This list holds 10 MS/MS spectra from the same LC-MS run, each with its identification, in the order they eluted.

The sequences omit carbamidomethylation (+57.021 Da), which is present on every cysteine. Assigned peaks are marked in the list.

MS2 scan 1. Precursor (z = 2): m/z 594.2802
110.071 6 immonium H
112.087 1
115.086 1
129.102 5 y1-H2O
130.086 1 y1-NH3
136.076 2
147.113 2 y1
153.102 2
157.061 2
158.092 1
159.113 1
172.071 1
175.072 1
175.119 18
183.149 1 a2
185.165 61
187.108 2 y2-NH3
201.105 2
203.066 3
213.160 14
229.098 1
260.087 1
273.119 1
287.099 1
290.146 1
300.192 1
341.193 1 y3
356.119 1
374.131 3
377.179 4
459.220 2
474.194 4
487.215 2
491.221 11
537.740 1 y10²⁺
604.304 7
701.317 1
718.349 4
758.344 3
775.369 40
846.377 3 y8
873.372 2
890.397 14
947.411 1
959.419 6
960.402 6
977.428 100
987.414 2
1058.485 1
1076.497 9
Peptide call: LPMASSMEHGK
Probability: 99%
Mass error: -1.4 ppm | Precursor neutral mass: 1186.546 Da

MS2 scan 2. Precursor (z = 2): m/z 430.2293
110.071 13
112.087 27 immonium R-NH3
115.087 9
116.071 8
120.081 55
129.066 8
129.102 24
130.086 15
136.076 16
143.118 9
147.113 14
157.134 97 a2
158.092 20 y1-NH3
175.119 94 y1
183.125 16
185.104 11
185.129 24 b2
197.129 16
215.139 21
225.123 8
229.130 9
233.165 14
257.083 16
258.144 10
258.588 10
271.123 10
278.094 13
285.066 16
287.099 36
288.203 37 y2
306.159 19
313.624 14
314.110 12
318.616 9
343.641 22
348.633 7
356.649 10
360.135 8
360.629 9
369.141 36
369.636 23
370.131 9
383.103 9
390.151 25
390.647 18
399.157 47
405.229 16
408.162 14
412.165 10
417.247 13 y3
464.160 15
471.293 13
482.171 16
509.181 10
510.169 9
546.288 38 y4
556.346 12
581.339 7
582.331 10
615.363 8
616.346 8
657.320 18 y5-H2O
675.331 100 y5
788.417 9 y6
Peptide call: ALEEEIR
Probability: 99%
Mass error: -0.8 ppm | Precursor neutral mass: 858.444 Da

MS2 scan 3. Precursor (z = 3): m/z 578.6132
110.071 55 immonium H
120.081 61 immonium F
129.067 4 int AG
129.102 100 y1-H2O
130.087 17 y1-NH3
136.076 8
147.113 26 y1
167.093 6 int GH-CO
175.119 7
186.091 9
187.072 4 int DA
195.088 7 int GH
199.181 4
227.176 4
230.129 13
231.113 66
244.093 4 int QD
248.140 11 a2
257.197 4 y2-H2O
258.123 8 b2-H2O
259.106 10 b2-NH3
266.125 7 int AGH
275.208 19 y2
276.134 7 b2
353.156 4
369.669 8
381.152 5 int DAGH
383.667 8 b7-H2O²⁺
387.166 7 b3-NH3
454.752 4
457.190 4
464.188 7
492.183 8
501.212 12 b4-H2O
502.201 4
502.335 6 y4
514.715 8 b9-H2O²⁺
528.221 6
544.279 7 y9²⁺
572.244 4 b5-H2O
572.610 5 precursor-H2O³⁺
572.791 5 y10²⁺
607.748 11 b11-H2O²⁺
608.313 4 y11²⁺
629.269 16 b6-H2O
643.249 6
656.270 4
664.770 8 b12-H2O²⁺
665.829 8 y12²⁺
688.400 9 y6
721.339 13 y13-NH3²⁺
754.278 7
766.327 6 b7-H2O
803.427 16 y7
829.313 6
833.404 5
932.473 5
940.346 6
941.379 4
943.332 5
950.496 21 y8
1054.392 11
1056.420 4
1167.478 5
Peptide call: QFQDAGHFDADNIKK
Probability: 99%
Mass error: +0.5 ppm | Precursor neutral mass: 1732.818 Da

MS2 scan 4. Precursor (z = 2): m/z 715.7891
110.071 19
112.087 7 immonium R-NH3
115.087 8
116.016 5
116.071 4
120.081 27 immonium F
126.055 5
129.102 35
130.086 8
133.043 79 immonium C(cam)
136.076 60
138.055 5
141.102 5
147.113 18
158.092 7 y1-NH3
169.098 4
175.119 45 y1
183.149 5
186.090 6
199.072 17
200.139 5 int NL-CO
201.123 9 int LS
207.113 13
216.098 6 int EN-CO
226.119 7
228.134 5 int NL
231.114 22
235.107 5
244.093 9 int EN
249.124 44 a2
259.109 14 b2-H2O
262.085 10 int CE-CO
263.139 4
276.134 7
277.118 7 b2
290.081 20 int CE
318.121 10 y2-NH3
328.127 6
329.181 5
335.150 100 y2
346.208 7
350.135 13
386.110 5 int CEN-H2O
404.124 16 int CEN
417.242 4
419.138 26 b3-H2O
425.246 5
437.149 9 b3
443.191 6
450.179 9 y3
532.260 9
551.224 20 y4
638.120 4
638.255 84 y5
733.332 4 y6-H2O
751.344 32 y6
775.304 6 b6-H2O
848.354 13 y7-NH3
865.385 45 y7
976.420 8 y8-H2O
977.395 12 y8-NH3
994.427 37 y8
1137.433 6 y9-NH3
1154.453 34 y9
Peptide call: EFCENLSTDCR
Probability: 99%
Mass error: +2.4 ppm | Precursor neutral mass: 1429.564 Da

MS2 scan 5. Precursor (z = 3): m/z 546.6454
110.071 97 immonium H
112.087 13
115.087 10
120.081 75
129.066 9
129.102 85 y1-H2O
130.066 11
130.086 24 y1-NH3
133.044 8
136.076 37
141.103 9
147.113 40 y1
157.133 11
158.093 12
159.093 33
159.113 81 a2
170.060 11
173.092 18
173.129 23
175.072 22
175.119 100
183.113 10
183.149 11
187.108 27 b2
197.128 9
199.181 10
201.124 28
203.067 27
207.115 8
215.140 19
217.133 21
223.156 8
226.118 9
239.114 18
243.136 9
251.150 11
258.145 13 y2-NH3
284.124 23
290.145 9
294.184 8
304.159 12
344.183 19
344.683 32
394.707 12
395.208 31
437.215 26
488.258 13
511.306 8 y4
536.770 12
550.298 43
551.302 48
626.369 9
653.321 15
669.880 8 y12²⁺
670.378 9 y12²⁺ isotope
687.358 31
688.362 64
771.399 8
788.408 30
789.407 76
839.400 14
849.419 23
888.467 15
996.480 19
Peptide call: SVISLDGDKLVHVQK
Probability: 90%
Mass error: -0.3 ppm | Precursor neutral mass: 1636.914 Da
Likely co-fragmented peptide: DSVTHLFDR/2 at m/z 545.27, with 175.12: y1, 203.07: b2, 290.15: y2, 437.22: y3, 550.30: y4, 653.32: b6, 687.36: y5, 788.41: y6

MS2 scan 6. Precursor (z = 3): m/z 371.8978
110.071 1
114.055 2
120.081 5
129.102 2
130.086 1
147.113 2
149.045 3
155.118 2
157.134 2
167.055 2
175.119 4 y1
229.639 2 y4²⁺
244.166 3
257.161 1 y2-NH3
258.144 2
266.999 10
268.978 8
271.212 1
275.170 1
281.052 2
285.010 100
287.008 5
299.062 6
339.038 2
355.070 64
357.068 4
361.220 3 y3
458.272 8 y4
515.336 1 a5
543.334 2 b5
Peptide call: KVMLALPSVR
Probability: 90%
Mass error: -2.2 ppm | Precursor neutral mass: 1112.672 Da

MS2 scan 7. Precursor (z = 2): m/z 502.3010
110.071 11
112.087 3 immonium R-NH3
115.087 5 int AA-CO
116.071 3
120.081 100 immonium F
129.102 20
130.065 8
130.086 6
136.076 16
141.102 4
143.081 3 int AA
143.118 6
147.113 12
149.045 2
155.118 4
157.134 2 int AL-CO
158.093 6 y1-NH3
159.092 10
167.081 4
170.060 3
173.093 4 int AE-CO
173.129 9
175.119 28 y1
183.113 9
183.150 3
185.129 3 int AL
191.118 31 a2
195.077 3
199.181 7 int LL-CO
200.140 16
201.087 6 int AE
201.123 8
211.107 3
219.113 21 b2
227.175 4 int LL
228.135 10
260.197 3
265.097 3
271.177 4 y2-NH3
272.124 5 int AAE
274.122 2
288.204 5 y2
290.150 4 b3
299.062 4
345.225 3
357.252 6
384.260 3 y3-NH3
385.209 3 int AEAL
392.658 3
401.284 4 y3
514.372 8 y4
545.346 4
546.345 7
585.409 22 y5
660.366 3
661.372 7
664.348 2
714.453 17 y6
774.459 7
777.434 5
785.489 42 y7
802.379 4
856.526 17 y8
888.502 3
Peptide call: FAAEALLLR
Probability: 99%
Mass error: +1.2 ppm | Precursor neutral mass: 1002.587 Da

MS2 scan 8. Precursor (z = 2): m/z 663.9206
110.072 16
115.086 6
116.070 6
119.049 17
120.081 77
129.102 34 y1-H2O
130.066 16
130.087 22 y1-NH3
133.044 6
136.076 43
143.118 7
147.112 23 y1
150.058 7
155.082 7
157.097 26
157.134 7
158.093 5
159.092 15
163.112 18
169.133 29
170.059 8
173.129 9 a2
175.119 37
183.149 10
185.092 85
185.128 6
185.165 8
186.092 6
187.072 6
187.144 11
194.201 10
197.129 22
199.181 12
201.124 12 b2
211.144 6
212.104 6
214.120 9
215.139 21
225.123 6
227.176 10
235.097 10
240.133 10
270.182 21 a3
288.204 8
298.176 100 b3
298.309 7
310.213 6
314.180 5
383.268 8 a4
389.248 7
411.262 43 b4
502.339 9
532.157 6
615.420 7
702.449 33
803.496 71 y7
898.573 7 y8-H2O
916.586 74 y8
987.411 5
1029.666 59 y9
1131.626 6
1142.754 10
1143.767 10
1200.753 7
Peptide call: SLPLLLITKNSK
Probability: 90%
Mass error: -1.2 ppm | Precursor neutral mass: 1325.827 Da

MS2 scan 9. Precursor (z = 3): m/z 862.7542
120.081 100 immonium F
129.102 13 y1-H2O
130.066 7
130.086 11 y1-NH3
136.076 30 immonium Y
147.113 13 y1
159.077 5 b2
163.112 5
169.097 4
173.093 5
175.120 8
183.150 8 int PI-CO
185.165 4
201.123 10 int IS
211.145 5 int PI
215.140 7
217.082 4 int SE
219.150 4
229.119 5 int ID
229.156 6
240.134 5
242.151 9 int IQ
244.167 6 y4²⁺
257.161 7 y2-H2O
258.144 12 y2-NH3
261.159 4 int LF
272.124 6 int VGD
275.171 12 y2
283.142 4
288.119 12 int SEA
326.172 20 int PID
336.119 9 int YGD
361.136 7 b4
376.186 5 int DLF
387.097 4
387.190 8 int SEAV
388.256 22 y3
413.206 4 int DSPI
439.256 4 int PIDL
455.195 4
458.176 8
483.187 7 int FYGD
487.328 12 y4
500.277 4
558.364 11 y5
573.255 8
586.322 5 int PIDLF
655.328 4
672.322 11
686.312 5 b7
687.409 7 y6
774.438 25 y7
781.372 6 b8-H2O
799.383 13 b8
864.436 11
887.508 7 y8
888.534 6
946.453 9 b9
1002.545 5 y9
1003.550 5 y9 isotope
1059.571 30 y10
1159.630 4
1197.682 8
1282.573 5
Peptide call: ASDSPIDLFYGDFVGDISEAVIQK
Probability: 99%
Mass error: -5.0 ppm | Precursor neutral mass: 2585.241 Da

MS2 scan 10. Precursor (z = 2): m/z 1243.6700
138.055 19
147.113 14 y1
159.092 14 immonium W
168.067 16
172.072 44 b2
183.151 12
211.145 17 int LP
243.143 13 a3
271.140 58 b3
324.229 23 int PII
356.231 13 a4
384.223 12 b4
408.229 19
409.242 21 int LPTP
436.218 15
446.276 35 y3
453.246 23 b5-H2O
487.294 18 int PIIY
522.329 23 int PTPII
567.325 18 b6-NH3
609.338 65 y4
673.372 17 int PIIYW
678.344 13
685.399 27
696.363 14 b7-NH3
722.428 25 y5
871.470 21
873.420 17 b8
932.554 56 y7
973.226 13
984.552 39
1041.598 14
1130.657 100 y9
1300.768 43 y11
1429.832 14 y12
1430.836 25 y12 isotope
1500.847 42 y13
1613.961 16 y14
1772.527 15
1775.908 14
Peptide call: GNVLSLECIAEGLPTPIIYWIK
Probability: 99%
Mass error: -1.5 ppm | Precursor neutral mass: 2485.325 Da

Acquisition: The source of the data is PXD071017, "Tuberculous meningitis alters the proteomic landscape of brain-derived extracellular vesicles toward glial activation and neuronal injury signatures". The sample was prepared from Oryctolagus cuniculus. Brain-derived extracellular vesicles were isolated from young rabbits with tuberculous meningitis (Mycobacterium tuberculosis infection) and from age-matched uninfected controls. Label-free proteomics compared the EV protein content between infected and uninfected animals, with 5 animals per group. Digest: trypsin. Tandem mass spectra were obtained on Orbitrap Exploris 240.